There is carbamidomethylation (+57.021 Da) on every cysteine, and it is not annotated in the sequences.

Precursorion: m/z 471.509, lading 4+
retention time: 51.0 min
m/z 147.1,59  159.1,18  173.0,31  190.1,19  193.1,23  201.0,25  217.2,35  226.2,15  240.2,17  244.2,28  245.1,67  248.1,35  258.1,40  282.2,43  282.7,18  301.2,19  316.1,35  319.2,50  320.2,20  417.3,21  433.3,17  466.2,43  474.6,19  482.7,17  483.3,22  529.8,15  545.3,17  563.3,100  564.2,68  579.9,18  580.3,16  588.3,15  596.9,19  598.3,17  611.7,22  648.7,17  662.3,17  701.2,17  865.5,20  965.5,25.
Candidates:
- GAEVHRLSNEKVPFATK [confident, 99%]
Mods: none
Molecular formula: C83H135N25O25
Theoretical neutral mass: 1882.0061 Da
Share of listed intensity explained: 42%
Cleavages seen: 8 of 16
Interpreted peaks: 147.1 y1+; 248.1 y2+; 258.1 b3+; 282.2 y5++; 301.2 y3-H2O+; 319.2 y3+; 466.2 y4+; 482.7 b9++; 545.3 y5-H2O+; 563.3 y5+; 579.9 b16+++ or y15-H2O+++; 611.7 b11++; 662.3 y6+

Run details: Organism(s): Mus musculus. The digest was prepared with trypsin. Low-resolution MS/MS; allow 0.5 m/z on fragment masses.